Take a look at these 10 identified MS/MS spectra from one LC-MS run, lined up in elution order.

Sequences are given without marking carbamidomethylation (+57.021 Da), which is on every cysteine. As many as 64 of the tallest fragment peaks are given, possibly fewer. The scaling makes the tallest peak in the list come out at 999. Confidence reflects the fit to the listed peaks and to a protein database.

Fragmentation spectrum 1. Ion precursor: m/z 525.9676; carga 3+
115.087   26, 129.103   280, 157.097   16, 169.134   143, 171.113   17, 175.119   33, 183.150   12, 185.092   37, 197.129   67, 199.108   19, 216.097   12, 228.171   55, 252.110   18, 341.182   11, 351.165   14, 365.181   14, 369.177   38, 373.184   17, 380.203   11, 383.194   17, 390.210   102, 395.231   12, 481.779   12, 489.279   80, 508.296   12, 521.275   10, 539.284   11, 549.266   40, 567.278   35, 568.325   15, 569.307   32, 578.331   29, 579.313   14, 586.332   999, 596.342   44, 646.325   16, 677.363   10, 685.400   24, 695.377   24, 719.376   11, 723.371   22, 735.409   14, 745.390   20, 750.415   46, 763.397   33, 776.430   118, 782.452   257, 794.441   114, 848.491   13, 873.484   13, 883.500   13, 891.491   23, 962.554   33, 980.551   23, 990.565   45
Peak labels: 175.119 -> y1 | 390.210 -> y3 | 489.279 -> y4 | 586.332 -> y5 | 685.400 -> y6 | 782.452 -> y7 | 883.500 -> y8 | 980.551 -> y9 | 228.171 -> b2 | 596.342 -> b6 | 794.441 -> b8 | 891.491 -> b9 | 990.565 -> b10 | 373.184 -> y3-17 | 568.325 -> y5-18 | 569.307 -> y5-17 | 481.779 -> y9-18^2+ | 395.231 -> b4-17 | 578.331 -> b6-18 | 579.313 -> b6-17 | 776.430 -> b8-18 | 873.484 -> b9-18 | 157.097 -> int PS-28 | 169.134 -> int PV-28 | 171.113 -> int PT-28 | 185.092 -> int PS | 197.129 -> int PV | 199.108 -> int PT | 216.097 -> int SQ | 369.177 -> int PSPS | 383.194 -> int PSPT | 567.278 -> int PSPSPT
Interpretation: VKPSPSPTPVPVSQR
Estimated confidence: confident
Formula: C70H118N20O21 | Calculated mass: 1574.8780 Da | Source protein: non-specific serine/threonine protein kinase (SMACR_05373, A0A8S8ZJI9) | Observed mass: 1574.881 Da

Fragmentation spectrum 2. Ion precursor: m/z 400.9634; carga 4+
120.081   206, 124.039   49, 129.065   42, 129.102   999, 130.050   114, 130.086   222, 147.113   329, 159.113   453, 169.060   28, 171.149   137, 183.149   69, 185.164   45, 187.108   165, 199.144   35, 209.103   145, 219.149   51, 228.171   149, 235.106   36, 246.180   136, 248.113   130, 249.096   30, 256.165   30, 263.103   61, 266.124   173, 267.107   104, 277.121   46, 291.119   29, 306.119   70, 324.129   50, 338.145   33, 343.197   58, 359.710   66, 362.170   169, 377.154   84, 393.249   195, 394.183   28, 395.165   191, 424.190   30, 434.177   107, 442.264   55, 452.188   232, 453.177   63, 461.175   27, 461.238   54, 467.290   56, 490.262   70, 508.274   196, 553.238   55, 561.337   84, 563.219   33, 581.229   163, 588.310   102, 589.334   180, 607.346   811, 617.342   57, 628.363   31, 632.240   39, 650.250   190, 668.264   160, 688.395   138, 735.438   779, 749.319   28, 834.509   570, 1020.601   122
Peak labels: 147.113 -> y1 | 246.180 -> y2 | 393.249 -> y3 | 508.274 -> y4 | 607.346 -> y5 | 735.438 -> y6 | 834.509 -> y7 | 467.290 -> y8^2+ | 1020.601 -> y9 | 129.065 -> b2 | 266.124 -> b3 | 395.165 -> b4 | 452.188 -> b5 | 581.229 -> b6 | 291.119 -> b6^2+ | 668.264 -> b7 | 129.102 -> y1-18 | 130.086 -> y1-17 | 228.171 -> y2-18 | 490.262 -> y4-18 | 589.334 -> y5-18 | 359.710 -> y6-17^2+ | 248.113 -> b3-18 | 377.154 -> b4-18 | 434.177 -> b5-18 | 563.219 -> b6-18 | 650.250 -> b7-18 | 749.319 -> b8-18 | 424.190 -> a5 | 553.238 -> a6 | 159.113 -> int SV-28 | 171.149 -> int VV-28 | 187.108 -> int SV | 199.144 -> int VV | 209.103 -> int AH | 235.106 -> int DF-28 | 249.096 -> int HE-18 | 263.103 -> int DF | 267.107 -> int HE | 306.119 -> int HEG-18 | 324.129 -> int HEG | 338.145 -> int AHE | 343.197 -> int KVD | 362.170 -> int VDF | 442.264 -> int VKVD | 461.238 -> int VDFV | 120.081 -> imm F
Interpretation: GAHEGESVVKVDFVK
Estimated confidence: confident
Formula: C71H113N19O23 | Calculated mass: 1599.8257 Da | Source protein: WD40 repeat-like protein (SMACR_05993, A0A8S8ZQU4) | Observed mass: 1599.824 Da

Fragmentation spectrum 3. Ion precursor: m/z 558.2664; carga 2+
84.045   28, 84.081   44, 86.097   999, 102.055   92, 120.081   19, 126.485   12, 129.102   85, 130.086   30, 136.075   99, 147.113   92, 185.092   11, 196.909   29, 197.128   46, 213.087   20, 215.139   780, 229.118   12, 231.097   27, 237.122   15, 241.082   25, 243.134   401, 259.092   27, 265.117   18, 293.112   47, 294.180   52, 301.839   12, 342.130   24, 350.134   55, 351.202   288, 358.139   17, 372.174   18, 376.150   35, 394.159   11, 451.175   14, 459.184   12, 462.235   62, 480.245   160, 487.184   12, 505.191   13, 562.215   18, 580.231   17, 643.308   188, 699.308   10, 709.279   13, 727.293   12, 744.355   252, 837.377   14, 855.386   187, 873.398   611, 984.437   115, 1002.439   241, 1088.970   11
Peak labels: 147.113 -> y1 | 294.180 -> y2 | 351.202 -> y3 | 480.245 -> y4 | 643.308 -> y5 | 744.355 -> y6 | 873.398 -> y7 | 1002.439 -> y8 | 243.134 -> b2 | 372.174 -> b3 | 129.102 -> y1-18 | 130.086 -> y1-17 | 462.235 -> y4-18 | 855.386 -> y7-18 | 984.437 -> y8-18 | 215.139 -> a2 | 213.087 -> int ET-18 | 231.097 -> int ET | 237.122 -> int TY-28 | 241.082 -> int EE-18 | 259.092 -> int EE | 265.117 -> int TY | 293.112 -> int YE | 350.134 -> int YEG | 376.150 -> int ETY-18 | 394.159 -> int ETY | 84.045 -> imm E-18 | 84.081 -> imm K-17 | 86.097 -> imm L/I | 102.055 -> imm E | 120.081 -> imm F | 136.075 -> imm Y
Interpretation: LEETYEGFK
Estimated confidence: confident
Formula: C51H74N10O18 | Calculated mass: 1114.5183 Da | Source protein: WW domain-containing protein (SMACR_12886, A0A8S8ZYV8) | Observed mass: 1114.518 Da

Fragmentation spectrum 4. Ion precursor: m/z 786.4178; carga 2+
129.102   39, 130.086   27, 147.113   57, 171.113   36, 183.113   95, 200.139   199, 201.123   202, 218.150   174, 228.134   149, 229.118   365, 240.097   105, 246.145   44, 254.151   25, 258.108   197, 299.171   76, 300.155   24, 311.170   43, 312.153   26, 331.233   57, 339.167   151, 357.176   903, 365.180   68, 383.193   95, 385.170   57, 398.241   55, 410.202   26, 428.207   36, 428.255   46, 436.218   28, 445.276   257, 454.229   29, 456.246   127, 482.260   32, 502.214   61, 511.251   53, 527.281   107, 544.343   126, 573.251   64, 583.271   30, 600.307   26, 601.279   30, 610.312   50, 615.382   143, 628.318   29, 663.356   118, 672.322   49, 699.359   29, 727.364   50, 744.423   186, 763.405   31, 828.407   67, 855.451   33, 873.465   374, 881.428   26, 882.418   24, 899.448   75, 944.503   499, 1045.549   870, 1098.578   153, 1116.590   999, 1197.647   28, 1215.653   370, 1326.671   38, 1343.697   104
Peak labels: 147.113 -> y1 | 218.150 -> y2 | 331.233 -> y3 | 445.276 -> y4 | 544.343 -> y5 | 615.382 -> y6 | 744.423 -> y7 | 873.465 -> y8 | 944.503 -> y9 | 1045.549 -> y10 | 1116.590 -> y11 | 1215.653 -> y12 | 229.118 -> b2 | 357.176 -> b3 | 456.246 -> b4 | 527.281 -> b5 | 699.359 -> b7 | 828.407 -> b8 | 129.102 -> y1-18 | 130.086 -> y1-17 | 200.139 -> y2-18 | 855.451 -> y8-18 | 1098.578 -> y11-18 | 1197.647 -> y12-18 | 663.356 -> y13-18^2+ | 339.167 -> b3-18 | 610.312 -> b6-18 | 201.123 -> a2 | 171.113 -> int VA | 228.134 -> int QV | 240.097 -> int EQ-18 | 258.108 -> int EQ | 299.171 -> int QVA | 300.155 -> int EAV | 398.241 -> int AVNI
Interpretation: VEQVATAEEAVNIAK
Estimated confidence: confident
Formula: C67H114N18O25 | Calculated mass: 1570.8203 Da | Source protein: Mucin-7 protein (SMACR_00497, A0A8S9A2Q8) | Observed mass: 1570.821 Da

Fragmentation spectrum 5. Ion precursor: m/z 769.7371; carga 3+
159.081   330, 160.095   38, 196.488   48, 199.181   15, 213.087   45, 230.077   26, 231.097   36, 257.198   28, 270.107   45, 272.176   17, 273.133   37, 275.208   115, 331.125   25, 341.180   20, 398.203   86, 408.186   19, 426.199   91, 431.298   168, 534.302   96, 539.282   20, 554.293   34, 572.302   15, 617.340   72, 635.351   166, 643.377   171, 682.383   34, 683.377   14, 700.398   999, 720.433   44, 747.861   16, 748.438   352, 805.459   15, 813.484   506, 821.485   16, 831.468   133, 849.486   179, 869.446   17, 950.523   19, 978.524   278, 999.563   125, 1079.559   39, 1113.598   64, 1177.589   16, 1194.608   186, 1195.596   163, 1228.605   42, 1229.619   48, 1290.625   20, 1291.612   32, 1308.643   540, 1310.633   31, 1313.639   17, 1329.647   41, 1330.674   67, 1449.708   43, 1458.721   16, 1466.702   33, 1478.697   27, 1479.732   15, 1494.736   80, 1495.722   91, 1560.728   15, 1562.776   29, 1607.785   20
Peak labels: 275.208 -> y2 | 431.298 -> y4 | 643.377 -> y6 | 700.398 -> y7 | 813.484 -> y8 | 999.563 -> y9 | 1113.598 -> y10 | 1458.721 -> y13 | 534.302 -> b4 | 635.351 -> b5 | 748.438 -> b6 | 849.486 -> b7 | 978.524 -> b8 | 1079.559 -> b9 | 1194.608 -> b10 | 1308.643 -> b11 | 1494.736 -> b12 | 747.861 -> b12^2+ | 1607.785 -> b13 | 257.198 -> y2-18 | 682.383 -> y7-18 | 683.377 -> y7-17 | 617.340 -> b5-18 | 831.468 -> b7-18 | 1290.625 -> b11-18 | 1291.612 -> b11-17 | 821.485 -> a7 | 213.087 -> int PD | 230.077 -> int DN | 231.097 -> int TE | 270.107 -> int GPD | 331.125 -> int TDN
Interpretation: RYTLTLTETDNWIGPDGVKK
Estimated confidence: confident
Formula: C103H163N27O33 | Calculated mass: 2306.1907 Da | Source protein: laccase (SMACR_06098, A0A8S8ZT16) | Observed mass: 2306.189 Da

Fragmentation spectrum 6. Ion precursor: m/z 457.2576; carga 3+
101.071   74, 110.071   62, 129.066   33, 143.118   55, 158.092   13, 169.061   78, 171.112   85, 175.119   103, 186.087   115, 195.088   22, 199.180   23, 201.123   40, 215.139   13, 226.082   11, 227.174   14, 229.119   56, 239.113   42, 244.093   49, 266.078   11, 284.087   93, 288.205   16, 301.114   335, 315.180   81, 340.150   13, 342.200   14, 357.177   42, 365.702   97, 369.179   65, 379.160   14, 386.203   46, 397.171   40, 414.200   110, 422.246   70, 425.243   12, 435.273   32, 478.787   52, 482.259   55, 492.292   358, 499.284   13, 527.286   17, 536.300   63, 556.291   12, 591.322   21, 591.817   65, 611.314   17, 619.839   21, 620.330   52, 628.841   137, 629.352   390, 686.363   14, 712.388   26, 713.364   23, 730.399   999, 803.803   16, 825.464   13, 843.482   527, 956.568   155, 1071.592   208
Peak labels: 175.119 -> y1 | 288.205 -> y2 | 435.273 -> y3 | 492.292 -> y4 | 629.352 -> y5 | 315.180 -> y5^2+ | 730.399 -> y6 | 365.702 -> y6^2+ | 843.482 -> y7 | 422.246 -> y7^2+ | 956.568 -> y8 | 478.787 -> y8^2+ | 1071.592 -> y9 | 536.300 -> y9^2+ | 628.841 -> y11^2+ | 171.112 -> b2 | 414.200 -> b4 | 527.286 -> b5 | 158.092 -> y1-17 | 712.388 -> y6-18 | 713.364 -> y6-17 | 825.464 -> y7-18 | 591.322 -> y10-18^2+ | 591.817 -> y10-17^2+ | 619.839 -> y11-18^2+ | 620.330 -> y11-17^2+ | 397.171 -> b4-17 | 143.118 -> a2 | 386.203 -> a4 | 499.284 -> a5 | 186.087 -> int GQ | 195.088 -> int HG | 199.180 -> int LI-28 | 201.123 -> int DL-28 | 215.139 -> int IT | 227.174 -> int LI | 229.119 -> int DL | 239.113 -> int TH | 244.093 -> int QD | 301.114 -> int GQD | 342.200 -> int DLI | 357.177 -> int QDL | 101.071 -> imm Q | 110.071 -> imm H
Interpretation: IGQDLITHGFLR
Estimated confidence: confident
Formula: C62H100N18O17 | Calculated mass: 1368.7514 Da | Source protein: Rho-GTPase-activating protein 8 (SMACR_06590, A0A8S9A0T3) | Observed mass: 1368.751 Da

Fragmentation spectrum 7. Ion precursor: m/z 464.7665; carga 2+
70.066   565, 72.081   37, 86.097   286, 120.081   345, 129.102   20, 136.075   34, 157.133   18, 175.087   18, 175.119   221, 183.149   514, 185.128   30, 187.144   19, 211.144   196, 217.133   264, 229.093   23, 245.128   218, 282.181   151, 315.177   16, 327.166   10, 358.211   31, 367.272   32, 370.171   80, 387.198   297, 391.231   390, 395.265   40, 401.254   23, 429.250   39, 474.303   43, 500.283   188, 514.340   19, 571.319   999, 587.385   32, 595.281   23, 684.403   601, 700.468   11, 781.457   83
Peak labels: 175.119 -> y1 | 387.198 -> y3 | 500.283 -> y4 | 571.319 -> y5 | 684.403 -> y6 | 781.457 -> y7 | 391.231 -> y7^2+ | 245.128 -> b2 | 358.211 -> b3 | 429.250 -> b4 | 370.171 -> y3-17 | 217.133 -> a2 | 401.254 -> a4 | 157.133 -> int IA-28 | 183.149 -> int PI-28 | 185.128 -> int IA | 211.144 -> int PI | 282.181 -> int PIA | 395.265 -> int PIAI | 70.066 -> imm P | 86.097 -> imm L/I | 120.081 -> imm F
Interpretation: FPIAIPDR
Estimated confidence: confident
Formula: C44H69N11O11 | Calculated mass: 927.5178 Da | Source protein: 1-phosphatidylinositol-4-phosphate 5-kinase (SMACR_08733, A0A8S9A0U1) | Observed mass: 927.518 Da

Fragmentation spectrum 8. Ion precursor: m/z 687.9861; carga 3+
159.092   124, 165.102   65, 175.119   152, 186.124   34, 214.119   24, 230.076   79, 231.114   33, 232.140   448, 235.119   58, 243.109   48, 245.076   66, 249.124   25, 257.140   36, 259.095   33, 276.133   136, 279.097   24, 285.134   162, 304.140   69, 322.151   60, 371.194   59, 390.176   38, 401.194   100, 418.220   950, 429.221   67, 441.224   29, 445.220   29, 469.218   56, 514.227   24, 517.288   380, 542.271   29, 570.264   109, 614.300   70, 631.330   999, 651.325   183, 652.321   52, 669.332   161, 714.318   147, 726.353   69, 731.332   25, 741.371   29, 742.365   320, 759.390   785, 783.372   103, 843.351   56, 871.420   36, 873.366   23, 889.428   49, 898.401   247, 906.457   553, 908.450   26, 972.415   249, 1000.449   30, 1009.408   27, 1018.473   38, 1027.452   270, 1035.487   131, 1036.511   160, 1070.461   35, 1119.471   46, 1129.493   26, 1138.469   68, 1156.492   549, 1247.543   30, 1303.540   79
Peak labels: 175.119 -> y1 | 232.140 -> y2 | 418.220 -> y3 | 517.288 -> y4 | 631.330 -> y5 | 759.390 -> y6 | 906.457 -> y7 | 1035.487 -> y8 | 322.151 -> b3 | 469.218 -> b4 | 570.264 -> b5 | 669.332 -> b6 | 726.353 -> b7 | 783.372 -> b8 | 898.401 -> b9 | 1027.452 -> b10 | 514.227 -> b10^2+ | 1156.492 -> b11 | 1303.540 -> b12 | 401.194 -> y3-17 | 614.300 -> y5-17 | 742.365 -> y6-17 | 889.428 -> y7-17 | 445.220 -> y7-17^2+ | 1018.473 -> y8-17 | 304.140 -> b3-18 | 651.325 -> b6-18 | 1138.469 -> b11-18 | 441.224 -> a4 | 542.271 -> a5 | 186.124 -> int NV-28 | 214.119 -> int NV | 230.076 -> int GGD | 231.114 -> int FT-18 | 235.119 -> int PH | 243.109 -> int QN | 245.076 -> int DE | 249.124 -> int FT | 257.140 -> int HF-28 | 259.095 -> int EE | 276.133 -> int FQ | 285.134 -> int HF | 390.176 -> int FQN | 159.092 -> imm W
Interpretation: SPHFTVGGDEEFQNVWGR
Estimated confidence: confident
Formula: C92H128N26O29 | Calculated mass: 2060.9341 Da | Source protein: DUF300-domain-containing protein (SMACR_00851, A0A8S9A578) | Observed mass: 2060.936 Da

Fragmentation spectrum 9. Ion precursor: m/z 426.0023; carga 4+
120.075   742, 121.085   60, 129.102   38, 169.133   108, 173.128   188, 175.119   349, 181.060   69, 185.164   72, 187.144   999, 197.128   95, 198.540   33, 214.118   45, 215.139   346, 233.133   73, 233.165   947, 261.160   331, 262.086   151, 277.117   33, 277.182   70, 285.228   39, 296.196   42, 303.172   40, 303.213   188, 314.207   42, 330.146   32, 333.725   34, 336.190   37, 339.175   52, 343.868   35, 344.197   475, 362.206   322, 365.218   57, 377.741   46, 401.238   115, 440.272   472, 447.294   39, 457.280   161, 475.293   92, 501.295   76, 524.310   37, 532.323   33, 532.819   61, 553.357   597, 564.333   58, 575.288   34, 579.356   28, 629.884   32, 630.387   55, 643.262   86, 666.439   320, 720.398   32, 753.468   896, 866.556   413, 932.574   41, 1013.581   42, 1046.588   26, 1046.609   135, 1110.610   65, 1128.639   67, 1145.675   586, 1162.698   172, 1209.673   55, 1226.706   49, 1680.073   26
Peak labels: 175.119 -> y1 | 303.213 -> y2 | 440.272 -> y3 | 553.357 -> y4 | 277.182 -> y4^2+ | 666.439 -> y5 | 333.725 -> y5^2+ | 753.468 -> y6 | 866.556 -> y7 | 1013.581 -> y8 | 1226.706 -> y10 | 261.160 -> b2 | 362.206 -> b3 | 475.293 -> b4 | 1110.610 -> y9-17 | 1162.698 -> y10-64 | 1209.673 -> y10-17 | 344.197 -> b3-18 | 457.280 -> b4-18 | 233.165 -> a2 | 447.294 -> a4 | 187.144 -> int IT-28 | 197.128 -> int IT-18 | 214.118 -> int VN | 215.139 -> int IT | 262.086 -> int NM[+15.9949] | 296.196 -> int TLV-18 | 314.207 -> int TLV
Interpretation: FITLVNM[+15.9949]LSILHKR
Estimated confidence: confident
Formula: C78H133N21O19S | Calculated mass: 1699.9807 Da | Source protein: DUF1760-domain-containing protein (SMACR_06706, A0A8S8ZS71) | Observed mass: 1699.980 Da

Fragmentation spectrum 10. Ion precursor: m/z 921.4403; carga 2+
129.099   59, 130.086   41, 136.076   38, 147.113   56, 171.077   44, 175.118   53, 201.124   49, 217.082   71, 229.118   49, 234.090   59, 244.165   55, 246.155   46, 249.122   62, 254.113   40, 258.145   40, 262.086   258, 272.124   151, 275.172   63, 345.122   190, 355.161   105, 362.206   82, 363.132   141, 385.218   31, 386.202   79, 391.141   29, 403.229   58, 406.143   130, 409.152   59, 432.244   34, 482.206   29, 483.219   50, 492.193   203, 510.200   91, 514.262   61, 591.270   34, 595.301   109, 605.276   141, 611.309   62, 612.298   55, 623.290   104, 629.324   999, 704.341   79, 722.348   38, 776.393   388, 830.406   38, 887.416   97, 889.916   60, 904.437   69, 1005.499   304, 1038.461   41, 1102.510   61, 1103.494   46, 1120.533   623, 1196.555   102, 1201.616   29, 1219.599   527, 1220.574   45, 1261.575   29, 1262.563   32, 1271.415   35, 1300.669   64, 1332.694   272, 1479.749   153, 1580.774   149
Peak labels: 147.113 -> y1 | 275.172 -> y2 | 403.229 -> y3 | 629.324 -> y5 | 776.393 -> y6 | 904.437 -> y7 | 1005.499 -> y8 | 1120.533 -> y9 | 1219.599 -> y10 | 1332.694 -> y11 | 1479.749 -> y12 | 1580.774 -> y13 | 262.086 -> b2 | 363.132 -> b3 | 510.200 -> b4 | 623.290 -> b5 | 722.348 -> b6 | 130.086 -> y1-17 | 258.145 -> y2-17 | 385.218 -> y3-18 | 386.202 -> y3-17 | 514.262 -> y4-18 | 611.309 -> y5-18 | 612.298 -> y5-17 | 887.416 -> y7-17 | 1102.510 -> y9-18 | 1103.494 -> y9-17 | 345.122 -> b3-18 | 492.193 -> b4-18 | 605.276 -> b5-18 | 704.341 -> b6-18 | 234.090 -> a2 | 482.206 -> a4 | 217.082 -> int DT | 249.122 -> int TF | 355.161 -> int PEQ | 362.206 -> int TFL | 391.141 -> int CTF-18 | 409.152 -> int CTF | 483.219 -> int PEQQ
Interpretation: TCTFLVDTQFPEQQK
Estimated confidence: confident
Formula: C81H124N20O27S | Calculated mass: 1840.8666 Da | Source protein: Mannosyltransferase (SMACR_01154, A0A8S8ZM24) | Observed mass: 1840.866 Da

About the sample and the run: The origin of the sample is Sordaria macrospora. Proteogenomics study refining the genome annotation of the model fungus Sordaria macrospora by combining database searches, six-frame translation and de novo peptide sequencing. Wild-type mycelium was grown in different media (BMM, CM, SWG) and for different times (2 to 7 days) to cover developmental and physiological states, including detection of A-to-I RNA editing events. Conditions of this sample: strain: R19027 (wild type); genotype: wild type; genome: PRJNA391581; material: mycelium; time: 7 days; medium: BMM liquid medium; method: trypsin digestion, pH 8. Proteolysis: trypsin.